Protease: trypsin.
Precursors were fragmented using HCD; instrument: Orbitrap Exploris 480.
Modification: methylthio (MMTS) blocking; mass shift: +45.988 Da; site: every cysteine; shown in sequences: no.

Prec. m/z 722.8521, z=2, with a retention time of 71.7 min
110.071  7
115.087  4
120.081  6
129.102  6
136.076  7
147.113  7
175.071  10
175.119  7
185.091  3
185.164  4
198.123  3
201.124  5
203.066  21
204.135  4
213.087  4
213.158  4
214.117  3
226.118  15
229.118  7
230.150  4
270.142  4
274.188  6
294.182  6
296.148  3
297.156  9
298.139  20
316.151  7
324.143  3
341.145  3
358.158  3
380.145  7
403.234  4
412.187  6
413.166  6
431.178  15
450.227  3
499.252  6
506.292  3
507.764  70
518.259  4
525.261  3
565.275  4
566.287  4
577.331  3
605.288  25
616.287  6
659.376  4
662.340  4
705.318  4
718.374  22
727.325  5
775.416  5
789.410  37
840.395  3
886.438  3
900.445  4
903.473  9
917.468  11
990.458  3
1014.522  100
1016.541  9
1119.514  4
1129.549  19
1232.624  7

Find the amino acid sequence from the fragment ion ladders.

Precursor (2+) at m/z 722.8521: neutral mass 1443.690 Da.

y-ion series, C-terminus onward, starting at 19.018 (water plus a proton):
y1 175.119: +156.101 = R
y2 274.188: +99.069 = V
y3 403.234: +129.046 = E
y4 518.259: +115.025 = D
y5 605.288: +87.029 = S
y6 718.374: +113.086 = L/I
y7 789.410: +71.036 = A
y8 917.468: +128.058 = Q
y9 1014.522: +97.054 = P
y10 1129.549: +115.027 = D
Delta mass, final y ion to intact peptide (MH+): 315.15 = an unread stretch

With a proton (1.007) as the starting point, the b ladder from the N-terminus reads:
b2 203.066: +202.059 = a gap that could be A + M, or D + S
b3 316.151: +113.085 = L/I
b4 431.178: +115.027 = D
b 727.325: +296.147 = an unread stretch

That gives {202.059}LDPQALSDEVR; these steps do not settle the rest. Mass does not tell L from I, so L stands for either.

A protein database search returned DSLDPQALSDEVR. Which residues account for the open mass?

DS weighs 202.059, for the gap of 202.059.
The whole peptide comes to 1443.684 Da, against 1443.690 measured.

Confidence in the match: confident
Peak identities: 175.07 is a2, 175.12 is y1, 185.09 is int. DP-CO, 198.12 is int. PQ-CO, 201.12 is int. SL, 203.07 is b2, 213.09 is int. DP, 226.12 is int. PQ, 229.12 is int. LD, 274.19 is y2, 297.16 is int. PQA, 298.14 is b3-H2O, 316.15 is b3, 341.15 is int. DPQ, 403.23 is y3, 413.17 is b4-H2O, 431.18 is b4, 499.25 is y9-NH3^2, 507.76 is y9^2, 518.26 is y4, 565.28 is y10^2, 605.29 is y5, 718.37 is y6, 727.33 is b7, 789.41 is y7, 900.45 is y8-NH3, 917.47 is y8, 1014.52 is y9, 1129.55 is y10